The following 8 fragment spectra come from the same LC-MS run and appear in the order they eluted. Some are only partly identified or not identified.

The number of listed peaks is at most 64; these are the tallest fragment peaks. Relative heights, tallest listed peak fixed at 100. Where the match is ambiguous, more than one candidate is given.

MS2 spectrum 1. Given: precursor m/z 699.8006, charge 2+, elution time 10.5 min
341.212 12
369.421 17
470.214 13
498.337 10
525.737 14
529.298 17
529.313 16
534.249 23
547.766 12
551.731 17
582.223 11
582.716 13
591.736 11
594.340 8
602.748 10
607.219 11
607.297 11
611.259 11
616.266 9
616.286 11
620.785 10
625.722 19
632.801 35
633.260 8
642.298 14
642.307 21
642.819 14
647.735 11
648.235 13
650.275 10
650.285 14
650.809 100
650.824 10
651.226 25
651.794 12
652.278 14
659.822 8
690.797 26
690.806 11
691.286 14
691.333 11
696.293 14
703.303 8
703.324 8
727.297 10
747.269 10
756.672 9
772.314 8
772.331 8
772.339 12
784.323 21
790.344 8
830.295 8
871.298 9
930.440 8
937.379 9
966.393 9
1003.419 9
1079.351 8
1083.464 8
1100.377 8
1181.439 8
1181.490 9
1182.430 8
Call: DTDQRSS[Phospho]PDVAK (fairly confident, 95%)
PTMs: phosphorylation on S7
Species: Homo sapiens
Peaks accounted for: 650.809 is parent-H3PO4++, 690.797 is parent-H2O++, 534.249 is y_9++, 529.298 is y_5, 691.286 is parent-NH3++, 525.737 is y_9-NH3++, 696.293 is y_6, 470.214 is y_8++, 582.716 is b_10-NH3++, 582.223 is b_10-H2O++, 616.266 is b_5, 772.314 is b_7-H3PO4, 1181.439 is b_10, 1083.464 is b_10-H3PO4, 703.303 is b_6

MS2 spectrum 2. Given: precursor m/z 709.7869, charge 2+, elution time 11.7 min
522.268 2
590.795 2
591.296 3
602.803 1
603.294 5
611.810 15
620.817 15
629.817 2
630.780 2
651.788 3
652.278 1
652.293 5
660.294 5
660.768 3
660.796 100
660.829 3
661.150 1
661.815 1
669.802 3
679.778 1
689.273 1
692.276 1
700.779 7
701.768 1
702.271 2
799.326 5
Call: SRY[Phospho]SRS[Phospho]PYSR (doubtful, 25%); alternatively S[Phospho]RYSRS[Phospho]PYSR (doubtful, 25%); alternatively SRYS[Phospho]RS[Phospho]PYSR (doubtful, 10%)
Peaks accounted for, taking the likeliest candidate: 660.796 is parent-H3PO4++, 700.779 is parent-H2O++, 799.326 is b_6-H3PO4, 591.296 is y_5-H3PO4, 522.268 is y_4, 689.273 is y_5

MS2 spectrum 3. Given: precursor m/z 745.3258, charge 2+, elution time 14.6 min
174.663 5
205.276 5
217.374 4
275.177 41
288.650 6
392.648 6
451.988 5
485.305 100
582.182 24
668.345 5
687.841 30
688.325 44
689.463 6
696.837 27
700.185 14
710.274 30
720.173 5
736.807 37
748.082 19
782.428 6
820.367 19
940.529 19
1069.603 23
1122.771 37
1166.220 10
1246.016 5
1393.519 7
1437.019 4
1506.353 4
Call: C[Carbamidomethyl]YEEKQS[Phospho]PLQK (fairly confident, 90%)
PTMs: carbamidomethylation on C1 and phosphorylation on S7
Species: Homo sapiens
Peaks accounted for: 485.305 is y_4, 275.177 is y_2, 736.807 is parent-NH3++, 710.274 is b_5, 582.182 is b_4

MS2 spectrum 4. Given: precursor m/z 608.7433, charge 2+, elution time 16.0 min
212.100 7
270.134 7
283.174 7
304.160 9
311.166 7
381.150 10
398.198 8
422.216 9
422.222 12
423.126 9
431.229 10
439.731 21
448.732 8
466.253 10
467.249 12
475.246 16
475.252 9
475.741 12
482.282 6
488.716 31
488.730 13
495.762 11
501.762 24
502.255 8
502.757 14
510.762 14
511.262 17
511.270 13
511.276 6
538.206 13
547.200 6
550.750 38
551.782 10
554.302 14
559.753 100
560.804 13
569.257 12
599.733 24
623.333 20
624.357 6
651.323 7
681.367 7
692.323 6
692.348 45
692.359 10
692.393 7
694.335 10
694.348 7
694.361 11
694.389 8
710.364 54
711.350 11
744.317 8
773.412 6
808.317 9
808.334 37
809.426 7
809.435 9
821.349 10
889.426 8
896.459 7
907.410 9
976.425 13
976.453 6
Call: AAS[Phospho]VSS[Phospho]LHER (confident, 98%)
PTMs: phosphorylation on S3 and phosphorylation on S6
Species: Homo sapiens
Peaks accounted for: 559.753 is parent-H3PO4++, 710.364 is y_6-H3PO4, 808.334 is y_6, 488.716 is y_8-H3PO4++, 599.733 is parent-H2O++, 623.333 is y_5-H3PO4, 554.302 is y_4, 976.425 is y_8-H3PO4, 304.160 is y_2, 907.410 is y_7, 398.198 is b_5-H3PO4, 212.100 is b_3-H3PO4, 311.166 is b_4-H3PO4, 809.426 is y_7-H3PO4

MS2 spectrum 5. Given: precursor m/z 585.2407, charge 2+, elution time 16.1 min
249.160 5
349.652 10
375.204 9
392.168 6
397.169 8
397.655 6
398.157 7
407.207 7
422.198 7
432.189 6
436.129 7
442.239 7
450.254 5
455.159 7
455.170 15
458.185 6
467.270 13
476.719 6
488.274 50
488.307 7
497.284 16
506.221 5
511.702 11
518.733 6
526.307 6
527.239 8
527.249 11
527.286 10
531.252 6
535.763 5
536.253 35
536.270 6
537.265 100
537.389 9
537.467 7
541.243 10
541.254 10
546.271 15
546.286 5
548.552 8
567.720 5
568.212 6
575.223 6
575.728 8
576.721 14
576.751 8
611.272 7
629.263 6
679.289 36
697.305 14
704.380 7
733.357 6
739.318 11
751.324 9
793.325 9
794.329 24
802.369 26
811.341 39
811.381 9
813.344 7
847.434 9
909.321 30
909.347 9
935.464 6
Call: FLNSS[Phospho]NDHR (leaning, 75%); alternatively FLNS[Phospho]SNDHR (doubtful, 25%)
Species: Homo sapiens
Peaks accounted for, taking the likeliest candidate: 811.341 is y_7-H3PO4, 536.253 is parent-H3PO4++, 909.321 is y_7, 697.305 is y_6-H3PO4, 576.721 is parent-NH3++, 511.702 is y_8++, 541.243 is y_4, 375.204 is b_3, 455.159 is y_7++, 531.252 is b_5-H3PO4

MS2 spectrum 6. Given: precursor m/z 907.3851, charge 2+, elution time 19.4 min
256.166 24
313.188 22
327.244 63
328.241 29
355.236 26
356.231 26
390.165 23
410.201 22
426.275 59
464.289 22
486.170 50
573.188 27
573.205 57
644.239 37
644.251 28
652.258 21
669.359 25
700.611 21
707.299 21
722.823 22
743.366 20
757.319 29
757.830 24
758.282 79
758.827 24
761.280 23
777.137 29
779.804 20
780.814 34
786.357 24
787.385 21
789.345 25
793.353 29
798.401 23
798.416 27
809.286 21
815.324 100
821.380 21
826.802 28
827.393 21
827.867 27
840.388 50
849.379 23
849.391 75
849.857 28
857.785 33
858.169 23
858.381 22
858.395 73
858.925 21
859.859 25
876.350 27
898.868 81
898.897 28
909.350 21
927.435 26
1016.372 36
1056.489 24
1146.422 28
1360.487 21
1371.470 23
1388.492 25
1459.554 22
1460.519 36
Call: LAAVAQDEEENASRS[Phospho]SG (tentative, 45%); alternatively LAAVAQDEEENASRSS[Phospho]G (tentative, 45%); alternatively LAAVAQDEEENAS[Phospho]RSSG (doubtful, 5%)
Species: Homo sapiens
Peaks accounted for, taking the likeliest candidate: 815.324 is y_15++, 898.868 is parent-NH3++, 758.282 is y_7, 858.395 is parent-H3PO4++, 426.275 is b_5, 573.205 is y_5, 486.170 is y_4, 644.239 is y_6, 1016.372 is y_9, 927.435 is b_9, 355.236 is b_4, 1388.492 is y_12, 789.345 is y_8-H3PO4, 669.359 is b_7, 256.166 is b_3, 1056.489 is b_10, 798.401 is b_8, 1371.470 is y_12-NH3, 1459.554 is y_13, 313.188 is int AAVA, 779.804 is y_14++

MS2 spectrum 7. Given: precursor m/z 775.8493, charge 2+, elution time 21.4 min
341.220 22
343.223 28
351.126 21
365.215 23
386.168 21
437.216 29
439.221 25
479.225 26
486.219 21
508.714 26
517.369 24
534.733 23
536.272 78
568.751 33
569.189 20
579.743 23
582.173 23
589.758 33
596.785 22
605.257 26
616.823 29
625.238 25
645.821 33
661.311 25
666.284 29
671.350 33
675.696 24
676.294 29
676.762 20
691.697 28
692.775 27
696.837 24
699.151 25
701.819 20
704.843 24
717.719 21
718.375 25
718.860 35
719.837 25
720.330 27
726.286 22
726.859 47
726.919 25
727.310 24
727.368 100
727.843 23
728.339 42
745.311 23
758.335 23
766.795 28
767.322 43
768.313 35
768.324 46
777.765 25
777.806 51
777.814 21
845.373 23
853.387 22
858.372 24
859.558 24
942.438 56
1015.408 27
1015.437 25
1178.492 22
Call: ILNTS[Phospho]PDGHPYEK (leaning, 75%); alternatively ILNT[Phospho]SPDGHPYEK (doubtful, 15%)
Species: Homo sapiens
Peaks accounted for, taking the likeliest candidate: 536.272 is y_4, 942.438 is y_8, 726.859 is parent-H3PO4++, 439.221 is y_3, 1015.437 is b_9, 845.373 is y_7, 341.220 is b_3

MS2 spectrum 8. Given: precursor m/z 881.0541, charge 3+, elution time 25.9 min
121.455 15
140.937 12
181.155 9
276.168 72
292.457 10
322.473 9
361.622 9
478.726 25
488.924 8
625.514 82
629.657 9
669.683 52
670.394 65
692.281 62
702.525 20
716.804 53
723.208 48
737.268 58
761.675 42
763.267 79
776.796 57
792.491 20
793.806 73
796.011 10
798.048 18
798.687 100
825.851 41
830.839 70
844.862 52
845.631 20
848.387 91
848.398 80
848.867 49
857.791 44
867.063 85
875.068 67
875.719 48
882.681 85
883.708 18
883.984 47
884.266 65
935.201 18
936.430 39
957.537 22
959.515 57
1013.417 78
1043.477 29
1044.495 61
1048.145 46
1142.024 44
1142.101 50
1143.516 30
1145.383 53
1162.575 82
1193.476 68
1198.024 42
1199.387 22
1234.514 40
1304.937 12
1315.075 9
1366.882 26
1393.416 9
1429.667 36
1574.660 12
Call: TEEPLGS[Phospho]PHPSGTVESPGEGPQDTR (doubtful, 25%); alternatively T[Phospho]EEPLGSPHPSGTVESPGEGPQDTR (doubtful, 25%)
Peaks accounted for, taking the likeliest candidate: 848.398 is parent-H3PO4+++, 1013.417 is b_20++, 276.168 is y_2, 1429.667 is y_14, 1043.477 is y_10, 478.726 is y_9++

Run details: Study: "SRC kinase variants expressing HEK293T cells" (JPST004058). Sampled organism(s): Homo sapiens. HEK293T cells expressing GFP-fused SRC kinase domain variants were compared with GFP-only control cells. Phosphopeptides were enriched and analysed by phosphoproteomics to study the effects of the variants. Cleaved with trypsin.